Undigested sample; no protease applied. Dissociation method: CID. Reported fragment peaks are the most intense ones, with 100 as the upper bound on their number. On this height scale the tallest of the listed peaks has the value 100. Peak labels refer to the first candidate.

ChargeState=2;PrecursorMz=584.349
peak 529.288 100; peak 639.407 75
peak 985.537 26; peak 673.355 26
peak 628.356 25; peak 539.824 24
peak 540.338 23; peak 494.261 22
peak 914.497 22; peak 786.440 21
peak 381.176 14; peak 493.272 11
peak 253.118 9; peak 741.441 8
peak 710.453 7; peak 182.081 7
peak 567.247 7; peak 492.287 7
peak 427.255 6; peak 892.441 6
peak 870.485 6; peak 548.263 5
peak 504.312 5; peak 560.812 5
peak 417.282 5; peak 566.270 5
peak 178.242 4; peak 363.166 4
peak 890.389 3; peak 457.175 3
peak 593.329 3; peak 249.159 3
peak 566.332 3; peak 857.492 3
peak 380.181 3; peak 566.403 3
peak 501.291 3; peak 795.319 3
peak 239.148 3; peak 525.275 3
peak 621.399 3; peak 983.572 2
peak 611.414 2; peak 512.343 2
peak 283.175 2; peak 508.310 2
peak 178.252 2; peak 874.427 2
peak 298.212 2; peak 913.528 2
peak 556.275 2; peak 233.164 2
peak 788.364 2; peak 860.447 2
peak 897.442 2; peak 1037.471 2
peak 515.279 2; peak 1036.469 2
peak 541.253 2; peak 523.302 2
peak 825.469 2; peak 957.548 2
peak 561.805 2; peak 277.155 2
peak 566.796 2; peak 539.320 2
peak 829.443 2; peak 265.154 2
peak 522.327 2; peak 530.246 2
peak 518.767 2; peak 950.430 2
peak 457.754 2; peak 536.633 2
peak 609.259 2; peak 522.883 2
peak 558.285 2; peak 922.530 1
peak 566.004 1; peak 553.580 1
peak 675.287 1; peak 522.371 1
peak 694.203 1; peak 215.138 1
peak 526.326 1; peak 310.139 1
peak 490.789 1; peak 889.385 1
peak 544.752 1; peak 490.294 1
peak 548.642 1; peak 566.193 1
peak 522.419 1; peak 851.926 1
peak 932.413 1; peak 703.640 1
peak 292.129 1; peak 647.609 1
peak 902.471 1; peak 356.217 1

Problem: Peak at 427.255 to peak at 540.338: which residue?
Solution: Between the peaks lies a gap of 113.083, matching leucine or isoleucine (L/I), for which the residue mass is 113.084.

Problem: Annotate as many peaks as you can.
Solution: {"y4": 529.288, "y5": 628.356, "y6": 741.441, "y7": 870.485, "y8": 983.572, "y8^2+": 492.287, "b3": 298.212, "b4": 427.255, "b5": 540.338, "b6": 639.407, "b9^2+": 539.824, "b5-H2O": 522.327, "b6-H2O": 621.399, "a5": 512.343, "a6": 611.414, "int LLE": 356.217}

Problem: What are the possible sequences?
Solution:
- ALLELVPWRA (confidence 99%)
Looks chimeric with: FPESLVIQAY, charge 2, m/z 583.81; its peaks: y1 182.081, y2 253.118, y3 381.176, y4 494.261, y5 593.329, b6 673.355, b7 786.440, b8 914.497, b9 985.537